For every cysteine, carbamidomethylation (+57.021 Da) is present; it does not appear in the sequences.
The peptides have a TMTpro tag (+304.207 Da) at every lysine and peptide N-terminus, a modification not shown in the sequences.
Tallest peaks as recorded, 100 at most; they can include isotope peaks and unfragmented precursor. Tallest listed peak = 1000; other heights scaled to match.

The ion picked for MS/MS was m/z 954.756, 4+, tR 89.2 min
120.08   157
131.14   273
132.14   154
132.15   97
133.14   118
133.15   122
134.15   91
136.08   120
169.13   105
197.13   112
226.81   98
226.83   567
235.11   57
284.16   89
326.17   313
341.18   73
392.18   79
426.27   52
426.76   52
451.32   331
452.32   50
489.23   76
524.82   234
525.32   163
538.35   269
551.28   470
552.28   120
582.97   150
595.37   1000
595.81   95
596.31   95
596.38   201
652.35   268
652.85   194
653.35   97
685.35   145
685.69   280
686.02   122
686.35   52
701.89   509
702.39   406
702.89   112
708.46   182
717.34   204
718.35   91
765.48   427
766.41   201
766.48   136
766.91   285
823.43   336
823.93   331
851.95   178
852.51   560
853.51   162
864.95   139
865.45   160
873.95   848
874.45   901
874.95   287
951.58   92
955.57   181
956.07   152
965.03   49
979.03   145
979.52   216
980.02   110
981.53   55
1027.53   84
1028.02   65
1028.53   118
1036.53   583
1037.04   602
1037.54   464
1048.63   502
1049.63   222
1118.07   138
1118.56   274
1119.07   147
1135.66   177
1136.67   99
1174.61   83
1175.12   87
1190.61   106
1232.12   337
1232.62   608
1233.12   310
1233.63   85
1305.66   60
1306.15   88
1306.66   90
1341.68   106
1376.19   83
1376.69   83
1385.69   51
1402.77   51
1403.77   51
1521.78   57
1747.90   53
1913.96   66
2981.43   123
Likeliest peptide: MDPARDTVLVENTPIDYLDFASPVSGLGSK
How sure: high
Molecular formula: C157[13C]14H273N37[15N]4O54S
Explained intensity: 86%
Bond coverage: 22 of 29
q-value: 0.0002
Residues whose order the peaks leave open: M1-D2, P3-V8, P14-I15
Ions assigned: 595.37 (y3), 874.45 (b13++ M+1), 873.95 (b13++), 1232.62 (b19++ M+1), 1037.04 (b16++ M+1), 1036.53 (b16++), 852.51 (y6), 701.89 (b10++), 1048.63 (y8), 551.28 (b2), 1037.54 (b16++ M+2), 765.48 (y5), 702.39 (b10++ M+1), 1232.12 (b19++), 823.43 (b12++), 451.32 (y1), 823.93 (b12++ M+1), 326.17 (internal-PID), 1233.12 (b19++ M+2), 874.95 (b13++ M+2), 766.91 (b11++ M+1), 1118.56 (b17++ M+1), 131.14 (reporter), 538.35 (y2), 652.35 (b9++), 524.82 (y8++), 1049.63 (y8 M+1), 979.52 (b15++ M+1), 717.34 (internal-PIDYLD), 766.41 (b11++), 596.38 (y3 M+1), 652.85 (b9++ M+1), 708.46 (y4), 1135.66 (y9), 525.32 (y8++ M+1), 853.51 (y6 M+1), 865.45 (b13-H2O++ M+1), 120.08 (immonium F), 132.14 (reporter), 1119.07 (b17++ M+2), 979.03 (b15++), 864.95 (b13-H2O++), 1118.07 (b17++), 766.48 (y5 M+1), 133.15 (reporter), 136.08 (immonium Y), 552.28 (b2 M+1), 133.14 (reporter), 197.13 (internal-PV), 702.89 (b10++ M+2), 980.02 (b15++ M+2), 1190.61 (b8), 169.13 (internal-PV-CO), 1136.67 (y9 M+1), 653.35 (b9++ M+2), 132.15 (reporter), 595.81 (b8++), 596.31 (b8++ M+1), 951.58 (y7), 718.35 (internal-PIDYLD M+1), 134.15 (reporter), 284.16 (internal-SPV), 1175.12 (b18++ M+1), 1233.63 (b19++ M+3), 1027.53 (b16-H2O++), 1376.69 (b22-NH3++ M+1), 1376.19 (b22-NH3++), 1174.61 (b18++), 392.18 (internal-IDY), 489.23 (internal-PIDY), 341.18 (internal-PVSG), 1305.66 (b20++), 426.76 (y6++), 1403.77 (b10 M+1), 1402.77 (b10), 452.32 (y1 M+1)

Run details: Digestion was done with trypsin. MS/MS acquired on Orbitrap Fusion Lumos.